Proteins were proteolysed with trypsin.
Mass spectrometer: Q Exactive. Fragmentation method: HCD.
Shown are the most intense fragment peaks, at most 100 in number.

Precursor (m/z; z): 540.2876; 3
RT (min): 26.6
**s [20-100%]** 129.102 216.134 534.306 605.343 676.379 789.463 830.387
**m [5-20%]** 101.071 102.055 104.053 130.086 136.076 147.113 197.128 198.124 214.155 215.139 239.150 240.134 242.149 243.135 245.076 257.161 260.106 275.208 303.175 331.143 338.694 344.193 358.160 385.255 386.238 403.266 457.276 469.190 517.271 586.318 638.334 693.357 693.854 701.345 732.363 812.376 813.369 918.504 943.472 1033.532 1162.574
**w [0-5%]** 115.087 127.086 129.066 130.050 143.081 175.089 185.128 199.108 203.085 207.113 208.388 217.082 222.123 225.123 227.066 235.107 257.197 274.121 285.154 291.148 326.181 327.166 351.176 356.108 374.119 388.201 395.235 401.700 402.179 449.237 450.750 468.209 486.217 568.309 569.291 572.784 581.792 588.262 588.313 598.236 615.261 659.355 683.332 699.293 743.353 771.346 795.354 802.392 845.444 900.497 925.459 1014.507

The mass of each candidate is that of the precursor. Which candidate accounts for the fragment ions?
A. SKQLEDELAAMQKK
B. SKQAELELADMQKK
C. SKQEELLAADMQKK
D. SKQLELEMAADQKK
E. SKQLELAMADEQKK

A

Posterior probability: 99%
Assignments: 101.071 = immonium Q | 102.055 = immonium E | 104.053 = immonium M | 115.087 = int(AA-CO) | 129.102 = y1-H2O | 130.086 = y1-NH3 | 143.081 = int(AA) | 147.113 = y1 | 175.089 = int(AM-CO) | 185.128 = int(LA) | 198.124 = b2-H2O | 199.108 = b2-NH3 | 203.085 = int(AM) | 214.155 = int(QL-CO) | 215.139 = int(LE-CO) | 216.134 = b2 | 217.082 = int(ED-CO) | 225.123 = int(LE-H2O) | 227.066 = int(ED-H2O) | 242.149 = int(QL) | 243.135 = int(LE) | 245.076 = int(ED) | 257.161 = int(KQ) | 257.197 = y2-H2O | 260.106 = int(MQ) | 274.121 = int(AAM) | 275.208 = y2 | 303.175 = y5(2+) | 326.181 = b3-H2O | 327.166 = b3-NH3 | 331.143 = int(AMQ) | 338.694 = y6(2+) | 344.193 = b3 | 351.176 = b6(2+) | 356.108 = int(EDE-H2O) | 358.160 = int(LED) | 374.119 = int(EDE) | 385.255 = y3-H2O | 386.238 = y3-NH3 | 388.201 = int(MQK) | 395.235 = y7(2+) | 402.179 = int(AAMQ) | 403.266 = y3 | 450.750 = y8-H2O(2+) | 457.276 = b4 | 486.217 = int(QLED) | 517.271 = y9(2+) | 534.306 = y4 | 568.309 = b5-H2O | 569.291 = b5-NH3 | 572.784 = y10-H2O(2+) | 581.792 = y10(2+) | 586.318 = b5 | 588.313 = y5-NH3 | 605.343 = y5 | 638.334 = y11(2+) | 659.355 = y6-NH3 | 676.379 = y6 | 683.332 = b6-H2O | 693.357 = y12-H2O(2+) | 693.854 = y12-NH3(2+) | 701.345 = b6 | 789.463 = y7 | 802.392 = a7 | 812.376 = b7-H2O | 830.387 = b7 | 900.497 = y8-H2O | 918.504 = y8 | 925.459 = b8-H2O | 943.472 = b8 | 1014.507 = b9 | 1033.532 = y9 | 1162.574 = y10